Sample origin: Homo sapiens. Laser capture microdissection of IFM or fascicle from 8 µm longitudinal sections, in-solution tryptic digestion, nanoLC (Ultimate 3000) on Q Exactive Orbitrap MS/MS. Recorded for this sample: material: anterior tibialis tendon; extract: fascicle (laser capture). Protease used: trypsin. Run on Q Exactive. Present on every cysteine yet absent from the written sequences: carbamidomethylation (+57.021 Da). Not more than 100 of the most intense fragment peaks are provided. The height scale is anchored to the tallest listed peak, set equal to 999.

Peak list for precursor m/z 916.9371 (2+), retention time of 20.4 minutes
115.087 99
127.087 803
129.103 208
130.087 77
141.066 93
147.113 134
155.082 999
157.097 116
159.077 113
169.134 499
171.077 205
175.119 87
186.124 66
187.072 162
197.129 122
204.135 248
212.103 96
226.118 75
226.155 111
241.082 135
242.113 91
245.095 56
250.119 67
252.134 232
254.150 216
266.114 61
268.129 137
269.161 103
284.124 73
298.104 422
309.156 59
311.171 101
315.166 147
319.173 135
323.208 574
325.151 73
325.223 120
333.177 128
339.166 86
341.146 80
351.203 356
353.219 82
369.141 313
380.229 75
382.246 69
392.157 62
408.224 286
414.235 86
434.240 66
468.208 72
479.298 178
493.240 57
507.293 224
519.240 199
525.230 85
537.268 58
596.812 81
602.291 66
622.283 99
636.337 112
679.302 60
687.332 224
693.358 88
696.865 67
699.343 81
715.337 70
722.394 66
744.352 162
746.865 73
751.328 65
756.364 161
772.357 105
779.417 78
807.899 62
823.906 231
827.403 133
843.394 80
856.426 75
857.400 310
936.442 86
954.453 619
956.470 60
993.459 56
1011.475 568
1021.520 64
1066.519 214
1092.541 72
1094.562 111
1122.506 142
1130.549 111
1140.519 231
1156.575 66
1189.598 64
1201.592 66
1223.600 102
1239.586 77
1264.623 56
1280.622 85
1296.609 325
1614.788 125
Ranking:
1. GP(+15.99)P(+15.99)GPMGPP(+15.99)GLAGPPGESGR (confidence 30%)
2. GPP(+15.99)GPMGP(+15.99)P(+15.99)GLAGPPGESGR (confidence 15%)
3. GPP(+15.99)GPM(+15.99)GPP(+15.99)GLAGPPGESGR (confidence 10%)
4. GP(+15.99)P(+15.99)GPMGP(+15.99)PGLAGPPGESGR (confidence 10%)
5. something unlisted (confidence 35%)
Precursor neutral mass: 1831.860 Da
Marked peaks for the leading candidate: 171.077 = b2 | 756.364 = y8 | 319.173 = y3 | 827.403 = y9 | 175.119 = y1 | 699.343 = y7 | 341.146 = b4 | 284.124 = b3 | 746.865 = y16^2 | 1092.541 = y12-H2O | 602.291 = y6 | 1189.598 = y13-H2O | 266.114 = b3-H2O | 1264.623 = y14